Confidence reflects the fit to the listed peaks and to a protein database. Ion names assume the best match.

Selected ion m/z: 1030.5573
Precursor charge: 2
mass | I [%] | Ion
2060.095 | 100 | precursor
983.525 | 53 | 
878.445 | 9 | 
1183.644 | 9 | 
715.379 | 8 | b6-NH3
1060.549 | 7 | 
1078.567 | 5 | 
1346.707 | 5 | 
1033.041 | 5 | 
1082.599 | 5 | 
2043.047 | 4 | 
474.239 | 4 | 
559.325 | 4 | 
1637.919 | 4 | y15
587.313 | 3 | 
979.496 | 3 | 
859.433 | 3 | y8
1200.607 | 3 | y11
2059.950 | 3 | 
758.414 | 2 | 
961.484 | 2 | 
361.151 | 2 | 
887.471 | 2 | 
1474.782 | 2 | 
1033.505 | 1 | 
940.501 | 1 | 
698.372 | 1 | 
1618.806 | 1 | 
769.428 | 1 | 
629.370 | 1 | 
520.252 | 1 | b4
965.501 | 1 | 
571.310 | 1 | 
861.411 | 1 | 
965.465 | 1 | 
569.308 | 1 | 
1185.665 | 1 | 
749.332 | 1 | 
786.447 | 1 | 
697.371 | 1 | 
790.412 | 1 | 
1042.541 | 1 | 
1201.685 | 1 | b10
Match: FFQPVLKPMLPPDAFQGK
Confidence: 60%
Lower-ranked matches: something unlisted [40%]

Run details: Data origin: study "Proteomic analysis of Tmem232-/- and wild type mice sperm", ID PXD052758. Organism: Mus musculus. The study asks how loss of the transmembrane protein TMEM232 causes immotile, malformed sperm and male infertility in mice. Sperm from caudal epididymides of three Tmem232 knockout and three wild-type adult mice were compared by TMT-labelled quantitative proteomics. The sample: material: sperm from caudal epididymis; time: 8 weeks old; multiplexed genotypes: Tmem232 knockout and wild type. Proteins were digested with trypsin. Acquisition instrument: timsTOF Pro. Fragment peaks have been charge-reduced to 1+ wherever their charge could be determined.